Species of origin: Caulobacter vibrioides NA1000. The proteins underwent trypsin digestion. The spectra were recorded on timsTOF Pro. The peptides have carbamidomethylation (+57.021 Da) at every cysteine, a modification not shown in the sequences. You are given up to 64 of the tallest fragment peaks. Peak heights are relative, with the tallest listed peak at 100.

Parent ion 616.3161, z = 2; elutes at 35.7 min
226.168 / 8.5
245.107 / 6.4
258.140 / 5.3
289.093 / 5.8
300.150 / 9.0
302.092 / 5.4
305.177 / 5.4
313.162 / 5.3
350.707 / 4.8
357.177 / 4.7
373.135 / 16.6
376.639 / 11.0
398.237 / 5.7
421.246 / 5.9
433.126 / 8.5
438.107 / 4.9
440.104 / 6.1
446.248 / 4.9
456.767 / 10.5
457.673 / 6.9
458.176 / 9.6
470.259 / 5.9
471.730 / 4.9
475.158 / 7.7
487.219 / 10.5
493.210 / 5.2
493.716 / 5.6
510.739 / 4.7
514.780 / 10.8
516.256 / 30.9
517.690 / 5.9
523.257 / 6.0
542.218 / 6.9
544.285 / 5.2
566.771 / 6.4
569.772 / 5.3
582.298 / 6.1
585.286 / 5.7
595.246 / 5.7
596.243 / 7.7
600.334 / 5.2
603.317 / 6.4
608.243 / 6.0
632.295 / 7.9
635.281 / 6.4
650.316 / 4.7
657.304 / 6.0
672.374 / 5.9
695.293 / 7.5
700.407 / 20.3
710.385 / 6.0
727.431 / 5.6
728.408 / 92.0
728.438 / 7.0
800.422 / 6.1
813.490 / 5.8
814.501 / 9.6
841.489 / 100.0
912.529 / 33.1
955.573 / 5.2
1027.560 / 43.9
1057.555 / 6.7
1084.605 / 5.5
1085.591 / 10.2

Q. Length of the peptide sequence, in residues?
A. 11 residues long.

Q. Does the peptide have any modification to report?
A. No.

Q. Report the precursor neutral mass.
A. Evaluating 2 × (m/z − 1.00728) gives 1230.618 Da.

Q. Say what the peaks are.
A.
m/z 516.256: b4
m/z 728.408: b6 +VI
m/z 841.489: b7 +L
m/z 421.246: b7 2+
m/z 912.529: b8 +A
m/z 456.767: b8 2+
m/z 1027.560: b9 +D
m/z 373.135: y4-H2O
m/z 710.385: b6-H2O
m/z 357.177: internal LADG

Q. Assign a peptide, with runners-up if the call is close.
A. FRPDVILADGE
Conf.: 0.95
Other candidates: none

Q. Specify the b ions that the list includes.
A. b4, b6, b7, b8 and b9.

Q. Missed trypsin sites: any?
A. None.

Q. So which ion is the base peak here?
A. The signal at m/z 841.489 is annotated b7: the first 7 residues (FRPDVIL), charge 1+.

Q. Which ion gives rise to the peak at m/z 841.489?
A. m/z 841.489, ion b7, the first 7 residues (FRPDVIL), charge 1+.